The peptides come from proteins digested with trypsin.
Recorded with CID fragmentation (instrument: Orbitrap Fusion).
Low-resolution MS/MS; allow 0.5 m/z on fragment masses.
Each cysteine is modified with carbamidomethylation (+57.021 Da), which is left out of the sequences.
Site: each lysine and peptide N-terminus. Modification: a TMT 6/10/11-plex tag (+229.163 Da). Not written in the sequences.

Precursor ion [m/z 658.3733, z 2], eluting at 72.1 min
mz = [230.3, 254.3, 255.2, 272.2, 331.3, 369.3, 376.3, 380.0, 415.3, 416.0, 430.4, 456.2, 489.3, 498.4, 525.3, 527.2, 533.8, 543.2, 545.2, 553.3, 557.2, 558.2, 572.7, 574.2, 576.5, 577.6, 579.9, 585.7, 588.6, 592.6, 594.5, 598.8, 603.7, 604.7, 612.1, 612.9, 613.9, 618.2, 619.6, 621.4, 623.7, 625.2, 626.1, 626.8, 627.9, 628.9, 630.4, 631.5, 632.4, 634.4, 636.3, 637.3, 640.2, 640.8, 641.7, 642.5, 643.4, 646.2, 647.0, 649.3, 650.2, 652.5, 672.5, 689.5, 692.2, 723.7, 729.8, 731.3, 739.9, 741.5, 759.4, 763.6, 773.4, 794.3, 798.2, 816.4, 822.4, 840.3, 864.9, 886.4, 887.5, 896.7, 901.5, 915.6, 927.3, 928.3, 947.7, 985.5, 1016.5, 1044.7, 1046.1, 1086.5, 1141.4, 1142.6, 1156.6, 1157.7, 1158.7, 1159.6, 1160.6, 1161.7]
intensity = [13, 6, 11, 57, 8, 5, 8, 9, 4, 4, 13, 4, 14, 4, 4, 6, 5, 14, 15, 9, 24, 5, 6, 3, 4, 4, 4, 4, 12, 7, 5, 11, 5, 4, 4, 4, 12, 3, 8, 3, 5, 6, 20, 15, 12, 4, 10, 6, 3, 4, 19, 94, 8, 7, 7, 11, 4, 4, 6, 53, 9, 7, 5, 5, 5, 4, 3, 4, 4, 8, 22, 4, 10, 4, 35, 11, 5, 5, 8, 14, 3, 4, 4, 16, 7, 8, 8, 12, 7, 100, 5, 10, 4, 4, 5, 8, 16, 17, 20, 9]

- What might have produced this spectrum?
  TVLSEGVEPR 99%

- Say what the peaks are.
  254.3 y2-H2O, 255.2 y2-NH3, 272.2 y2, 331.3 b1, 430.4 b2, 525.3 b3-H2O, 543.2 b3, 557.2 y5, 558.2 y5 13C, 630.4 b4, 649.3 precursor-H2O 2+, 741.5 b5-H2O, 759.4 b5, 773.4 y7, 816.4 b6, 886.4 y8, 915.6 b7, 985.5 y9, 1044.7 b8